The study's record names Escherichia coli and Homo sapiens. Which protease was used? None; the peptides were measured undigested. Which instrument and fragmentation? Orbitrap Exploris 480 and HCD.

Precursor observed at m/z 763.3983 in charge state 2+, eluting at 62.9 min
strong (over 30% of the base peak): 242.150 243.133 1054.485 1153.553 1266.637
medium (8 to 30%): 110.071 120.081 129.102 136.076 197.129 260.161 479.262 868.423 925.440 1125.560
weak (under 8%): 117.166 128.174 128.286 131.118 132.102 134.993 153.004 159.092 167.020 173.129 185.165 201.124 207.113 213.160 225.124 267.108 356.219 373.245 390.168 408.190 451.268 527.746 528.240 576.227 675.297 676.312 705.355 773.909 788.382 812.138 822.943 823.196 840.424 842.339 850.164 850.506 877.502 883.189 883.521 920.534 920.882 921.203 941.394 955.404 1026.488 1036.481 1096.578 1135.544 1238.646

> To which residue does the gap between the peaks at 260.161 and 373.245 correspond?
Here the gap is 113.084, a match for leucine or isoleucine (L/I) with its residue mass of 113.084.

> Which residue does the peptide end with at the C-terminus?
Leucine or isoleucine, L/I.

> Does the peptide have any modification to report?
No, none.

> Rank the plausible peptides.
VIEHPEYGEVIQL
Reliability: 99%
Lower-ranked matches: none found

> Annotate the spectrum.
132.10,y1+
260.16,y2+
373.25,y3+
213.16,b2+
479.26,b4+
705.36,b6+
868.42,b7+
925.44,b8+
1054.49,b9+
527.75,b9++
1153.55,b10+
1266.64,b11+
242.15,y2-H2O+
243.13,y2-NH3+
356.22,y3-NH3+
1036.48,b9-H2O+
1135.54,b10-H2O+
185.17,a2+
451.27,a4+
840.42,a7+
1026.49,a9+
1125.56,a10+
1238.65,a11+
267.11,internal EH
390.17,internal PEY
576.23,internal PEYGE
675.30,internal PEYGEV
110.07,imm. H
136.08,imm. Y

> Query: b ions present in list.
b2, b4, b6, b7, b8, b9, b10 and b11.

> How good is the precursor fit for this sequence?
The m/z calculates to 763.3985, so the error is -0.2 ppm.

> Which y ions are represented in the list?
y1, y2 and y3.